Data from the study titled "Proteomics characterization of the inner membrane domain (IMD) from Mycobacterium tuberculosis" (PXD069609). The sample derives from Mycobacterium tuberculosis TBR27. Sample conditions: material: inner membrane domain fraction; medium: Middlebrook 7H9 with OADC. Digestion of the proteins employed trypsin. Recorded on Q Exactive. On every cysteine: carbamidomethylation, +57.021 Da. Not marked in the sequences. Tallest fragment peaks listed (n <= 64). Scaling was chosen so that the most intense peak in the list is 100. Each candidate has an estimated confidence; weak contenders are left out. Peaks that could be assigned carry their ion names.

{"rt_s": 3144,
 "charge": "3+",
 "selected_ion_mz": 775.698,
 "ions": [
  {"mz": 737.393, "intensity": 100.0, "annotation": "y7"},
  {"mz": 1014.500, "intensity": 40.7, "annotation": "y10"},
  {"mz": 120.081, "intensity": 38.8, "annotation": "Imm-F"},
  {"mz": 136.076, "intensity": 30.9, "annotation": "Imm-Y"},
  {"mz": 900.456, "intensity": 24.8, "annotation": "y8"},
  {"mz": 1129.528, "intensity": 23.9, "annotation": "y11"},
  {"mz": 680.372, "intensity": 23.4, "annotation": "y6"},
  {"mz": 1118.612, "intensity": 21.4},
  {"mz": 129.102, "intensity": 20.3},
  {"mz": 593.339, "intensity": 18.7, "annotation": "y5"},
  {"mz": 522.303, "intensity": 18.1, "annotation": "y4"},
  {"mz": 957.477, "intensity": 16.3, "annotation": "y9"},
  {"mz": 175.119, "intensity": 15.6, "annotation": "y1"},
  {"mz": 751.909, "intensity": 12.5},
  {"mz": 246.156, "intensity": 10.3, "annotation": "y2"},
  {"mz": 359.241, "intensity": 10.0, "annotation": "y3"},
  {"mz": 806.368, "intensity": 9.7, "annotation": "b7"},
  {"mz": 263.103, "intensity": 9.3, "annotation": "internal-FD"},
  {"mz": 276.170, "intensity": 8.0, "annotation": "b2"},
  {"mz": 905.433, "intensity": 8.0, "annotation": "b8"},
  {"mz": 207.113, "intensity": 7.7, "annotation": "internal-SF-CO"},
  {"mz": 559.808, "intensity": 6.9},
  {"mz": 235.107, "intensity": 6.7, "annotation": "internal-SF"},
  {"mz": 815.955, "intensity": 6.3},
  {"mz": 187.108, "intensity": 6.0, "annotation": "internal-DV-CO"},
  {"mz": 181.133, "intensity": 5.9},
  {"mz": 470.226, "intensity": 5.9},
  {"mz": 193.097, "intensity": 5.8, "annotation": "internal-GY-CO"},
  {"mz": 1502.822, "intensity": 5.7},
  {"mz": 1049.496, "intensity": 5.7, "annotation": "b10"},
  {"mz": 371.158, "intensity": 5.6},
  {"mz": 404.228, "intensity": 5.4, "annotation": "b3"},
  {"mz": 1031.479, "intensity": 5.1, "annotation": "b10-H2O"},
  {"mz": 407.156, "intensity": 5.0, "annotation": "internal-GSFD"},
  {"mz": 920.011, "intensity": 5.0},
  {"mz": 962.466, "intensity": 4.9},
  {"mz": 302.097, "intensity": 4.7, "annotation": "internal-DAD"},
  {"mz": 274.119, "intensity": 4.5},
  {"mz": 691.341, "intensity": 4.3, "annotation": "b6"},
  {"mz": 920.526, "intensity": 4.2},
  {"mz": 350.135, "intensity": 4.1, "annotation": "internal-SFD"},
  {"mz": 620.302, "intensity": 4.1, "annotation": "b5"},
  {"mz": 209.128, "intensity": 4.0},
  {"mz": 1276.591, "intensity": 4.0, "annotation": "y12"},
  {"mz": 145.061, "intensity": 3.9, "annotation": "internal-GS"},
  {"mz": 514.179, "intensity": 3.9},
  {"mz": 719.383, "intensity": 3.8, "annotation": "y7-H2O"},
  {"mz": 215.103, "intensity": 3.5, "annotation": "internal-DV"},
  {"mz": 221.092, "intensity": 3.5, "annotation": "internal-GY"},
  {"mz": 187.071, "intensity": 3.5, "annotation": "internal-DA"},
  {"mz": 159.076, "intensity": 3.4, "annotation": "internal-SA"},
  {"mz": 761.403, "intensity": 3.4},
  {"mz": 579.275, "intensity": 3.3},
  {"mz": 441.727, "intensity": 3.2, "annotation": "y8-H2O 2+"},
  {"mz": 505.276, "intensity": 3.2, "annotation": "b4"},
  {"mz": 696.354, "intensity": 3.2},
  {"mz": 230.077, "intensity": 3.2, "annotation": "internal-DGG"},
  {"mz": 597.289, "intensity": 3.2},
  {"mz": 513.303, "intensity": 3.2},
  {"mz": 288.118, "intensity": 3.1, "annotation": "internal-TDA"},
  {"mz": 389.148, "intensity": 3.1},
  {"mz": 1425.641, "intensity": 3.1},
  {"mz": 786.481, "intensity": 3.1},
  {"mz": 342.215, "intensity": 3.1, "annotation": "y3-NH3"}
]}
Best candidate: FKQTDADVGSFDGGYGSAYLAR
Reliability: almost certain
Also possible: -
Modified residues: none
Formula: C103H149N27O35
Calculated mass: 2324.0709 Da
Share of listed intensity explained: 78%
Bonds covered: 19 of 21
Precursor neutral mass: 2324.072 Da
Residues whose order the peaks leave open: F1-K2, G9-S10